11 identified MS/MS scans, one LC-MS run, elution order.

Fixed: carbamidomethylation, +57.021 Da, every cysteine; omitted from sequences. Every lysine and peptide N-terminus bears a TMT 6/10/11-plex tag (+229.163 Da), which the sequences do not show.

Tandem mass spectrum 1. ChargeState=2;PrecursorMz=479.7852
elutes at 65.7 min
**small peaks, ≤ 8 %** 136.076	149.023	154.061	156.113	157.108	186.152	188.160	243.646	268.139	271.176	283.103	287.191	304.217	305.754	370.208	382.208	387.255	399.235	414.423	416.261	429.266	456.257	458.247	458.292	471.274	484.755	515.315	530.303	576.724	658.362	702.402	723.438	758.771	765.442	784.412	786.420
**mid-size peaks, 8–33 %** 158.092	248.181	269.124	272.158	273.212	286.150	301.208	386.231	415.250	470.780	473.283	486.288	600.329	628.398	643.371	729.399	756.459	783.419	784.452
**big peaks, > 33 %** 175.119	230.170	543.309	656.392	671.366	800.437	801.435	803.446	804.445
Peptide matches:
1. AQGGGALR, high
2. GQAGLQR, very low
Molecular formula: C37[13C]4H72N13[15N]O12; Calculated monoisotopic mass: 957.5559 Da; Cleavages seen: 7 of 7; Taxon: Homo sapiens
Peak identities, taking the likeliest candidate: y1 175.12, b4 543.31, cleaved tag 230.17, b6 671.37, b5 600.33, a6 643.37, b3 486.29, y1-NH3 158.09, b7 784.45, parent-H2O^2 470.78, b1 301.21, y5 473.28, a1 273.21, a7 756.46, y6 530.30, y7 658.36, parent-NH3^2 471.27, a3 458.29, b2 429.27, y4 416.26, y2-NH3 271.18, y1-H2O 157.11, y4-NH3 399.24, y5-NH3 456.26, a4 515.32

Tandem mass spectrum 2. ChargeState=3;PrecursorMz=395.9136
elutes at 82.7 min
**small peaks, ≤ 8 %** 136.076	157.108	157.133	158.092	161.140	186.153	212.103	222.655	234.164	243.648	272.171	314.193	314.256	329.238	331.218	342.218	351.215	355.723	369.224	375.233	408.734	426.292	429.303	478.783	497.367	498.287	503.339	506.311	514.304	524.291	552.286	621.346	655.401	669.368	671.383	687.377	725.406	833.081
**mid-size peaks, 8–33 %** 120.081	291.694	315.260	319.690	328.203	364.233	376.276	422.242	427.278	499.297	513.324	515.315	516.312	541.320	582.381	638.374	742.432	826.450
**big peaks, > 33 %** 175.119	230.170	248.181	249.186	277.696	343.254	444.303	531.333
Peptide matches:
1. ITSPNIRR, very high
Molecular formula: C48[13C]4H93N16[15N]O14; Calculated monoisotopic mass: 1184.7192 Da; Cleavages seen: 6 of 7; Taxon: Homo sapiens
Peak identities: cleaved tag 230.17, y1 175.12, b3 531.33, b2 444.30, b1 343.25, y5-NH3 638.37, a1 315.26, y7-NH3 826.45, y4-NH3 541.32, b3-H2O 513.32, y7^2 422.24, y5-NH3^2 319.69, y5^2 328.20, y3-NH3 427.28, b5 742.43, b2-H2O 426.29, y1-NH3 158.09, a3 503.34, y2 331.22, y2-NH3 314.19, y1-H2O 157.11, b5-NH3 725.41, b7^2 506.31, y5 655.40, y3^2 222.66

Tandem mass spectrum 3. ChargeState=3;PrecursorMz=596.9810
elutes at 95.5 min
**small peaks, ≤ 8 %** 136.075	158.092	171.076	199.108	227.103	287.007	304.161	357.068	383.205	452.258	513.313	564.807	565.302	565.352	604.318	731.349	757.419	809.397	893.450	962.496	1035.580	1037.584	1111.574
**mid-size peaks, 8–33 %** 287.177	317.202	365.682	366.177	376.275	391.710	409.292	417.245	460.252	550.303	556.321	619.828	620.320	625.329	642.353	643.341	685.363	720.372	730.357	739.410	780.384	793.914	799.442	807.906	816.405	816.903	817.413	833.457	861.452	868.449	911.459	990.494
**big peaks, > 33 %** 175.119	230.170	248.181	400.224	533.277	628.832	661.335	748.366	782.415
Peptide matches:
1. STDQSLEPERLER, very high
Molecular formula: C71[13C]4H126N21[15N]O28; Calculated monoisotopic mass: 1787.9216 Da; Cleavages seen: 10 of 12; Taxon: Homo sapiens
Peak identities: b3 533.28, y1 175.12, cleaved tag 230.17, y6-NH3 782.42, y6^2 400.22, b5 748.37, b4 661.34, y10^2 628.83, b5-H2O 730.36, b7 990.49, y6-NH3^2 391.71, y4^2 287.18, y10-NH3^2 620.32, y6 799.44, y3 417.25, y7-NH3 911.46, b12^2 807.91, internal-PERLE 625.33, b6 861.45, a5 720.37, a6 833.46, y4-NH3 556.32, b1 317.20, y10-H2O^2 619.83, y5-NH3 685.36, internal-EP 227.10, y2 304.16, internal-EP-CO 199.11, y9-NH3 1111.57, internal-PER 383.21, y9^2 564.81, y1-NH3 158.09, a7 962.50

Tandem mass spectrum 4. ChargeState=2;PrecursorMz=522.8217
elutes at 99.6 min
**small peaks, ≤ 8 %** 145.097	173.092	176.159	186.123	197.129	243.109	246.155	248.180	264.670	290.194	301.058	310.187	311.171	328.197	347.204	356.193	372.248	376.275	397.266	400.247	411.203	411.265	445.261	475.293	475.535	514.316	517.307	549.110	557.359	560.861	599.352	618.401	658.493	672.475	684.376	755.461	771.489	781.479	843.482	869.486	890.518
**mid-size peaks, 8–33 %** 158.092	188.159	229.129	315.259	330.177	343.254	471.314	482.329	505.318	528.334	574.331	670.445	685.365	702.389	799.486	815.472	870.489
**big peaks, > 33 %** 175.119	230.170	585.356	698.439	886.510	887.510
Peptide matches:
1. LQGGLTAR, very high
Molecular formula: C42[13C]4H82N13[15N]O13; Calculated monoisotopic mass: 1043.6290 Da; Cleavages seen: 7 of 7; Taxon: Homo sapiens
Peak identities: cleaved tag 230.17, b4 585.36, y1 175.12, b5 698.44, b1 343.25, y7 702.39, b6 799.49, y1-NH3 158.09, y6 574.33, a5 670.45, a1 315.26, b2 471.31, y2-NH3 229.13, b3 528.33, y3-NH3 330.18, y7-NH3 685.37, y2 246.16, internal-TA 173.09, a6 771.49, internal-QGGL 356.19, b6-H2O 781.48, y5 517.31, y7-H2O 684.38, internal-QGG 243.11, internal-TA-CO 145.10, a4 557.36, y3 347.20

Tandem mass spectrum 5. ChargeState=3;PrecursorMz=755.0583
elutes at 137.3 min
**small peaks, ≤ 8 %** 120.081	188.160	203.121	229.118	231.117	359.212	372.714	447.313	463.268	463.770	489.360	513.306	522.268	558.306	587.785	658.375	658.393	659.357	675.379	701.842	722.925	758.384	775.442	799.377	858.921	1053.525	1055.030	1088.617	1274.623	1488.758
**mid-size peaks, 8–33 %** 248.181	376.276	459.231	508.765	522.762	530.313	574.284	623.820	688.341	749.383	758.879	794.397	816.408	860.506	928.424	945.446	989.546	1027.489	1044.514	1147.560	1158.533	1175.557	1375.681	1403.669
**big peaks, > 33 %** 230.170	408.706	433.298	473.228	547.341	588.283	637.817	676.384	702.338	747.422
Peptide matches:
1. EERGDEVMVELAENGK, very high
Molecular formula: C89[13C]8H161N23[15N]2O34S; Calculated monoisotopic mass: 2262.1568 Da; Cleavages seen: 12 of 15; Taxon: Homo sapiens
Peak identities: b10^2 702.34, b8^2 588.28, y5 747.42, y3 547.34, cleaved tag 230.17, b5^2 408.71, b9^2 637.82, b6^2 473.23, y2 433.30, y4 676.38, y1 376.28, b7^2 522.76, b11^2 758.88, y6 860.51, b10 1403.67, b8 1175.56, y7 989.55, b7-NH3 1027.49, b7 1044.51, b12^2 794.40, internal-EVMV 459.23, b6-NH3 928.42, a8 1147.56, a10 1375.68, b5 816.41, parent-NH3^3 749.38, b6 945.45, b8-NH3 1158.53, y3-NH3 530.31, internal-EV 229.12, y4-H2O 658.38, y8 1088.62, b5-NH3 799.38, y4-NH3 659.36, b9 1274.62, b13^2 858.92, internal-VM 231.12, b1 359.21, internal-VM-CO 203.12

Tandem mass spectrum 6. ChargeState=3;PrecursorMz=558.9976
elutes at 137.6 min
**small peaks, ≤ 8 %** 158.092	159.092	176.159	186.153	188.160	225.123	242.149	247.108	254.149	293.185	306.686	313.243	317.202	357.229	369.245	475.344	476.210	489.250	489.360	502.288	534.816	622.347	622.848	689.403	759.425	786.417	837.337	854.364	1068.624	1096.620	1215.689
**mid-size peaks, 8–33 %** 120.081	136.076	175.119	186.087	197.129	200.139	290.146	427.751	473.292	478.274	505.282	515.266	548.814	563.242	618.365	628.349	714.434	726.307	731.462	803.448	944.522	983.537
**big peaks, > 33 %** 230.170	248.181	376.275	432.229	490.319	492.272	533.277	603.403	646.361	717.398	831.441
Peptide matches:
1. SDTIANIQLNK, very high
Molecular formula: C67[13C]8H129N17[15N]2O23; Calculated monoisotopic mass: 1673.9718 Da; Cleavages seen: 10 of 10; Taxon: Homo sapiens
Peak identities: cleaved tag 230.17, b6 831.44, y2 490.32, b3 533.28, b4 646.36, b5 717.40, y1 376.28, y3 603.40, b2 432.23, y4-NH3 714.43, y4 731.46, a4 618.37, y2-NH3 473.29, b3-H2O 515.27, a6 803.45, internal-AN 186.09, b7 944.52, a3 505.28, b4-H2O 628.35, internal-IQ 242.15, b1 317.20, a5 689.40, internal-AN-CO 158.09

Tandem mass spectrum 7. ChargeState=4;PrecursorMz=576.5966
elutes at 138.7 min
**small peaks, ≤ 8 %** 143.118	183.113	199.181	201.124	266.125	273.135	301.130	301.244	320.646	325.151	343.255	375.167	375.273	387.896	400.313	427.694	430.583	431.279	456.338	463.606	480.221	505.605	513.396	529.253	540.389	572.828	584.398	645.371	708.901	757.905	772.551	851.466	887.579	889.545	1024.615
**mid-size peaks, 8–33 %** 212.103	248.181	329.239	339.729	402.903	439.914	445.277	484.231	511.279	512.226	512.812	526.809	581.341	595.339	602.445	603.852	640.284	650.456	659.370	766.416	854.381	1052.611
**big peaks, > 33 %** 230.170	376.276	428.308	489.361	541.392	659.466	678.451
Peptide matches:
1. VVLHPNYHQVDIGLIK, very high
Molecular formula: C102[13C]8H177N25[15N]2O26; Calculated monoisotopic mass: 2302.3567 Da; Cleavages seen: 14 of 15; Taxon: Homo sapiens
Peak identities: y1 376.28, b3 541.39, y2 489.36, b4 678.45, y4 659.47, b2 428.31, cleaved tag 230.17, b8^2 595.34, b7^2 526.81, b6^2 445.28, b11^2 766.42, b9^2 659.37, b1 329.24, a4 650.46, b9^3 439.91, b11^3 511.28, y3 602.45, b4^2 339.73, internal-PN 212.10, b7 1052.61, internal-PNYHQ 640.28, internal-HPNY 512.23, internal-PNY 375.17, y5 772.55, y6 887.58, a1 301.24, internal-HQVD 480.22, internal-HQ 266.13, a3 513.40, b10^2 708.90, a7 1024.62, internal-YH 301.13, internal-YH-CO 273.14, b6 889.55, b11-NH3^2 757.91, a2 400.31, b13^2 851.47

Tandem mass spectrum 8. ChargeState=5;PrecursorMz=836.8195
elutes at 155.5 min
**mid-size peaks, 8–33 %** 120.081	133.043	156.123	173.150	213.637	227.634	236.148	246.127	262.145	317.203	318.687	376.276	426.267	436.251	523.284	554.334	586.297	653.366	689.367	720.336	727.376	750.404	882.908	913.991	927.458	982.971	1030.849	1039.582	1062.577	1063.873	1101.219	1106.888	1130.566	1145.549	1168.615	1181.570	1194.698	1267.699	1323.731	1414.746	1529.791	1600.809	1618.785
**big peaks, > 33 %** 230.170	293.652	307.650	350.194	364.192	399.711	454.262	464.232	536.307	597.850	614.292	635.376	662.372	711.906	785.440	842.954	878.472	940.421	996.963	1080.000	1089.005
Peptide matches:
1. SHCIAEVENDEM(ox)PADLPSLAADFVESKDVCK, very high
Molecular formula: C170[13C]12H290N41[15N]3O61S3; Calculated monoisotopic mass: 4179.0419 Da; Cleavages seen: 19 of 30; Taxon: Homo sapiens
Peak identities: b3^2 307.65, b2 454.26, y7^2 662.37, y9^2 785.44, cleaved tag 230.17, y6^2 597.85, y8^2 711.91, y2 536.31, b6^2 464.23, b3 614.29, b4^2 364.19, y11^2 878.47, y10^2 842.95, y3 635.38, b5^2 399.71, imm C(cam) 133.04, y1 376.28, y12^2 913.99, y4 750.40, b1 317.20, imm F 120.08, a2 426.27, b4 727.38, b6 927.46, b2^2 227.63, y15^2 1062.58, a3 586.30, y7 1323.73, y7-H2O^2 653.37, b2-H2O 436.25, y6 1194.70, internal-ESKD 689.37, y5^2 554.33, y25-NH3^2 1618.79

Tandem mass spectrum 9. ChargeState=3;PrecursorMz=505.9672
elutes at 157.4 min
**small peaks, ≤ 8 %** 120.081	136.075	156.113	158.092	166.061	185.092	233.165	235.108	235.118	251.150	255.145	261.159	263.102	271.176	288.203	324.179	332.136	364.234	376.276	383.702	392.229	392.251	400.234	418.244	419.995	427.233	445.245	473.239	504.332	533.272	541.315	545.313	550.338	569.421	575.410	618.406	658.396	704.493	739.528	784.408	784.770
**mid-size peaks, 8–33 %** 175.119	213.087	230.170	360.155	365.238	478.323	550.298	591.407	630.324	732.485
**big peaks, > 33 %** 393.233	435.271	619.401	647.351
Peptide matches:
1. YLLLHPDFLR, very high
Molecular formula: C71[13C]4H115N16[15N]O16; Calculated monoisotopic mass: 1514.8812 Da; Cleavages seen: 8 of 9; Taxon: Homo sapiens
Peak identities: b3 619.40, y5 647.35, y3 435.27, b1 393.23, y1 175.12, b4 732.49, cleaved tag 230.17, internal-PD 213.09, y4 550.30, internal-PDF 360.16, a2 478.32, a3 591.41, a1 365.24, y5-NH3 630.32, internal-FL-CO 233.17, y6 784.41, a4 704.49, y2-NH3 271.18, internal-PD-CO 185.09, y3-NH3 418.24, y1-NH3 158.09, y5^2 324.18, y2 288.20, imm F 120.08, y4-NH3 533.27, internal-DF 263.10, internal-DF-CO 235.11, b7^2 541.32, internal-PDFL 473.24, imm Y 136.08, internal-HP 235.12, y6-H2O^2 383.70, internal-LH 251.15, internal-FL 261.16, internal-LLH 364.23

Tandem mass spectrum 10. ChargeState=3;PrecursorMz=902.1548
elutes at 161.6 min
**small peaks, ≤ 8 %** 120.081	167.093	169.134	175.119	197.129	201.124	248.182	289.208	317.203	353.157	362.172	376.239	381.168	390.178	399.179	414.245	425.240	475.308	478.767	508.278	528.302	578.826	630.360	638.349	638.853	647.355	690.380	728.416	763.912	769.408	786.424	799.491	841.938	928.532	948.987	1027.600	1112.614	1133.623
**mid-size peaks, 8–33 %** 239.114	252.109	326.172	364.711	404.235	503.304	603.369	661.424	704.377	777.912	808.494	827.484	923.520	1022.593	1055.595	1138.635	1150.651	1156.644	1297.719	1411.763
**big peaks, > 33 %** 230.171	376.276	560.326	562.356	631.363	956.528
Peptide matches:
1. SSVGAPVEVTHNFQVDFVWK, very high
Molecular formula: C120[13C]8H192N28[15N]2O34; Calculated monoisotopic mass: 2703.4426 Da; Cleavages seen: 19 of 19; Taxon: Homo sapiens
Peak identities: b5 631.36, y2 562.36, b8 956.53, y1 376.28, cleaved tag 230.17, b4 560.33, y4 808.49, b7 827.48, b10 1156.64, b12^2 704.38, internal-PVE 326.17, y5 923.52, b9 1055.60, b3 503.30, y3 661.42, a5 603.37, y6 1022.59, b10-H2O 1138.64, internal-HN 252.11, b2 404.24, y8 1297.72, internal-TH 239.11, y9 1411.76, b13^2 777.91, y7 1150.65, b16^2 948.99, a3 475.31, a7 799.49, a8 928.53, internal-THN 353.16, b11^2 647.36, internal-PV-CO 169.13, b6 728.42, b1 317.20, internal-PV 197.13, imm F 120.08, internal-NFQ 390.18, internal-VT 201.12, b14^2 841.94, internal-VDF 362.17, internal-PVEV 425.24, y7-NH3 1133.62, a9 1027.60, internal-HNF 399.18, a2 376.24, a1 289.21, b11-H2O^2 638.35

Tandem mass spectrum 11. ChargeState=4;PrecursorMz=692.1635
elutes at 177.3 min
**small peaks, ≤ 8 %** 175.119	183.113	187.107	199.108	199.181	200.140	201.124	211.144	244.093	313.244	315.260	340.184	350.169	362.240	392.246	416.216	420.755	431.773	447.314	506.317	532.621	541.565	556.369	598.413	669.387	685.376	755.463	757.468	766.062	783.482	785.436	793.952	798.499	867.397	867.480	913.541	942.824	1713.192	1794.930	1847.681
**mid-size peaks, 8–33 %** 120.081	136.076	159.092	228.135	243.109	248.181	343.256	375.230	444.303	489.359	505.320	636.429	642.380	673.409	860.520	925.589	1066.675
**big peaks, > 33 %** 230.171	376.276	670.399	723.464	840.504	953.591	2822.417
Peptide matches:
1. LTPELGLILNLNTNGLHSFLK, very high
Molecular formula: C122[13C]8H215N29[15N]2O34; Calculated monoisotopic mass: 2764.6257 Da; Cleavages seen: 13 of 20; Taxon: Homo sapiens
Peak identities: y1 376.28, b6 840.50, cleaved tag 230.17, b7 953.59, b4 670.40, y4 723.46, imm F 120.08, b1 343.26, y5 860.52, b2 444.30, y2 489.36, b8 1066.68, y3 636.43, internal-LN 228.14, a7 925.59, y12-NH3^2 785.44, b5 783.48, internal-LN-CO 200.14, a1 315.26, y12^2 793.95, internal-TP 199.11

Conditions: The sample originates from Homo sapiens. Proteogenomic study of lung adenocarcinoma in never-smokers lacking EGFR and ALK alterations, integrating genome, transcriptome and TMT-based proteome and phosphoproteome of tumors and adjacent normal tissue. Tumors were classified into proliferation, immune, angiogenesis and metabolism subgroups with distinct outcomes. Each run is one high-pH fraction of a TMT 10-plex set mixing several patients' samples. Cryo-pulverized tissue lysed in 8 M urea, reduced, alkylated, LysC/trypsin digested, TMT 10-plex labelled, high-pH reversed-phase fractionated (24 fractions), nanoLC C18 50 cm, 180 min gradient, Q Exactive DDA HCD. The sample: material: lung tissue; clinical group: never-smoker lung adenocarcinoma without EGFR or ALK alteration; extract: tryptic peptides, high-pH reversed-phase fraction, global proteome; fraction: 4. Protein digestion was performed with trypsin. The peptide ions were fragmented by HCD; the mass spectrometer was Q Exactive.